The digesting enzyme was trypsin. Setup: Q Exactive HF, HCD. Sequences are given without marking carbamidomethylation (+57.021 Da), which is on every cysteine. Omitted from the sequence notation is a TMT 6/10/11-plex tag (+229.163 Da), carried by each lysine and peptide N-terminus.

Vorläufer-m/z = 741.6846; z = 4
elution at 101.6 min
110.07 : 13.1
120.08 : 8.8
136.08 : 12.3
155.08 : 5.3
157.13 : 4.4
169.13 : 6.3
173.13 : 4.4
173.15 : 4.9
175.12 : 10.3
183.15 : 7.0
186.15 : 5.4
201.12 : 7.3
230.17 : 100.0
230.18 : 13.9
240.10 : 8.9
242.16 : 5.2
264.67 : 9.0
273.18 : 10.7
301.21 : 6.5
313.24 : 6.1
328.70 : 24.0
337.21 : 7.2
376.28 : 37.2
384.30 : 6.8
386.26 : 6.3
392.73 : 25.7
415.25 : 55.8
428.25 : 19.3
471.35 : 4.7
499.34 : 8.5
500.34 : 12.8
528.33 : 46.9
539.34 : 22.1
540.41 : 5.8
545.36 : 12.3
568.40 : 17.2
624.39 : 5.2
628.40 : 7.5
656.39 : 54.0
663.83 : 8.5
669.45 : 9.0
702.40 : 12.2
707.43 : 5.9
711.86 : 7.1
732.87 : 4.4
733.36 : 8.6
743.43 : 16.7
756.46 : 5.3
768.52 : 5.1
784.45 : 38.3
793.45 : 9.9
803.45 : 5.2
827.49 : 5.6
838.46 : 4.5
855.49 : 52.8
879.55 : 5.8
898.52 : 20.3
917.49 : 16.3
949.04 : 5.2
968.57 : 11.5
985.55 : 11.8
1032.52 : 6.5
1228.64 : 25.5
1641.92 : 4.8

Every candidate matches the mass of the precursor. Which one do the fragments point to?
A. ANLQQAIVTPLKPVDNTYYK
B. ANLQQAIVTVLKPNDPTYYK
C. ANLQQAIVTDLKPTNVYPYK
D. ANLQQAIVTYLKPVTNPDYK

A - ANLQQAIVTPLKPVDNTYYK. b and y ions matched: 17 for A, 13 for B, 11 for C and 11 for D.

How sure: very strong
What each peak is:
376.28  y1+
539.34  y2+
702.40  y3+
803.45  y4+
917.49  y5+
1032.52  y6+
1228.64  y8+
793.45  y9++
898.52  y11++
949.04  y12++
301.21  b1+
415.25  b2+
528.33  b3+
656.39  b4+
784.45  b5+
855.49  b6+
968.57  b7+
838.46  b6-NH3+
500.34  a3+
628.40  a4+
756.46  a5+
827.49  a6+
173.13  int. VT-CO
201.12  int. VT
471.35  int. LK
568.40  int. PLK
669.45  int. TPLK
879.55  int. PLKPVD
136.08  immonium Y
230.17  cleaved tag